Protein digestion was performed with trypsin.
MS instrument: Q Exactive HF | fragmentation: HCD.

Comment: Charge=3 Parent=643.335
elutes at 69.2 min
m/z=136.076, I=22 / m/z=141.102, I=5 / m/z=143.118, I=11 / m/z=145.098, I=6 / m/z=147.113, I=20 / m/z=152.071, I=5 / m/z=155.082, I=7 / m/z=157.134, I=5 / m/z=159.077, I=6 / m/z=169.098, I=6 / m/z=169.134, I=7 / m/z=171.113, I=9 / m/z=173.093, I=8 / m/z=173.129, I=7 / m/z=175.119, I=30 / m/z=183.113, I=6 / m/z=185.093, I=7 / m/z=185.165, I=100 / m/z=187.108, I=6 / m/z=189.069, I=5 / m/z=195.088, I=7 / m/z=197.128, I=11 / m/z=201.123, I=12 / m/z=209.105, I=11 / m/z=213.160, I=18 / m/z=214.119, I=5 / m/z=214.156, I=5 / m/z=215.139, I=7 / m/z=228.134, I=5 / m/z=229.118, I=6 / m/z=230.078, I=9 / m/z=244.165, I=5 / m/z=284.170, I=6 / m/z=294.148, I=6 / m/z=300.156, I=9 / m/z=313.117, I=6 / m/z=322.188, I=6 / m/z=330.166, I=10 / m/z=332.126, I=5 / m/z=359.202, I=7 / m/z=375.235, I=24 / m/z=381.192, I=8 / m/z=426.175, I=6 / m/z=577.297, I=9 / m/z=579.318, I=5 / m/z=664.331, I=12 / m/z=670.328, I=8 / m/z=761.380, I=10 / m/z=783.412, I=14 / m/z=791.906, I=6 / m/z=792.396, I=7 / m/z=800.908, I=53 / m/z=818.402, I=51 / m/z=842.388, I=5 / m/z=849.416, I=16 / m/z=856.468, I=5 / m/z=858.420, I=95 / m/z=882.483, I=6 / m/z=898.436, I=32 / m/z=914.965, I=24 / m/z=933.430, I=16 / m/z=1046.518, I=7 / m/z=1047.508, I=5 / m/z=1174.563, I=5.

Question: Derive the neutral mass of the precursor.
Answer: 1926.983 Da. Working: subtract the proton mass 1.00728 from the m/z, then multiply by 3.

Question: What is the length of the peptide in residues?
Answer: 18 residues.

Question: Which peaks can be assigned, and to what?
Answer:
* 175.12 = y1 +R
* 375.24 = y3 +VT
* 577.30 = y5 +SD
* 664.33 = y6 +S
* 761.38 = y7 +P
* 381.19 = y7^2
* 818.40 = y8 +G
* 933.43 = y9 +D
* 1046.52 = y10 +I
* 1174.56 = y11 +Q
* 800.91 = y15^2
* 858.42 = y16^2 +D
* 914.97 = y17^2 +I
* 213.16 = b2 +VI
* 882.48 = b8
* 791.91 = y15-H2O^2
* 792.40 = y15-NH3^2
* 849.42 = y16-H2O^2
* 185.17 = a2
* 155.08 = int GP
* 173.13 = int VT-CO
* 183.11 = int VT-H2O
* 185.09 = int PS
* 201.12 = int VT
* 228.13 = int VQ
* 229.12 = int ID

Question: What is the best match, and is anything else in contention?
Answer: VIDGNRVQIDGPSSDVTR, high

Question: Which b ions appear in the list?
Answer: b2 and b8.

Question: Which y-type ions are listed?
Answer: y1, y3, y5, y6, y7, y8, y9, y10, y11, y15, y16 and y17.

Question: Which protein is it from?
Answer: Large ribosomal subunit protein eL14 (rpl-14, Q9XVE9, Caenorhabditis elegans), residues 30 to 47.

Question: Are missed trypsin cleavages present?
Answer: The missed-cleavage count is 1, with no cut after R6.